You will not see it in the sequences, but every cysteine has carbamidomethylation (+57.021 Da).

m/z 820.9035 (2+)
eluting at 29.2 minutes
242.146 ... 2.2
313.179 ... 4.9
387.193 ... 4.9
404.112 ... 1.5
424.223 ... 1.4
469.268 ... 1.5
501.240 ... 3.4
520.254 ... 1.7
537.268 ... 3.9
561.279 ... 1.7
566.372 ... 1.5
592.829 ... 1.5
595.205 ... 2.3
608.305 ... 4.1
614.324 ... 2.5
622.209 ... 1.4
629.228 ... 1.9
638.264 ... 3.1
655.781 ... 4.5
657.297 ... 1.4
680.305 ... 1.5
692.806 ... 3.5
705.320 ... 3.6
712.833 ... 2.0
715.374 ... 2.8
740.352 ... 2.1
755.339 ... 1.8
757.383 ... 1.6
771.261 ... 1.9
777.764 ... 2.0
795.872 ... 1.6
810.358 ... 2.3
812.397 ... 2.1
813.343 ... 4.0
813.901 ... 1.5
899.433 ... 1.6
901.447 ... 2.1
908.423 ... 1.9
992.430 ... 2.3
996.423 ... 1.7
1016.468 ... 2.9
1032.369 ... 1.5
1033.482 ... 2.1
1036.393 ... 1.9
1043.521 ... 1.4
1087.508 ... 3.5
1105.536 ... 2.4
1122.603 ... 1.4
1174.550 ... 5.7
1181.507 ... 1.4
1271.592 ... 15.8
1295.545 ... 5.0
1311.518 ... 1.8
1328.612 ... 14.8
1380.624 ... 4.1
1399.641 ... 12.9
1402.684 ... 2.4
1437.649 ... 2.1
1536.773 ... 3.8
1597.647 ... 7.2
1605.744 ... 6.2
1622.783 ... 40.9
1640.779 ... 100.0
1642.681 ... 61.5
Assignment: QLAGPSADWTINPDR
Est. probability: 0.99
Modified residues: none; Elemental formula: C71H109N21O24; Mass error: -1.8 ppm; Explained intensity: 23%; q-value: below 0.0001; Protein's organism: Periconia digitata; Measured neutral mass: 1639.792 Da
Assigned peaks: {"y(3) +PDR": 387.193, "y(4) +N": 501.240, "y(5) +I": 614.324, "y(6) +T": 715.374, "y(7) +W": 901.447, "y(8) +D": 1016.468, "y(9) +A": 1087.508, "y(10) +S": 1174.550, "y(11) +P": 1271.592, "y(12) +G": 1328.612, "y(13) +A": 1399.641, "b(2) +QL": 242.146, "b(3) +A": 313.179, "b(8)": 740.352, "b(6)-NH3": 537.268, "b(7)-NH3": 608.305, "b(9)-H2O": 908.423, "prec-NH3^2+": 812.397}

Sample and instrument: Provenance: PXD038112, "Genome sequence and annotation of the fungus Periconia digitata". Sample: Periconia digitata. Sample conditions: strain: Y3 (CNCM I-4278); material: mycelium. The protein sample was treated with trypsin for digestion. Instrument | timsTOF Pro.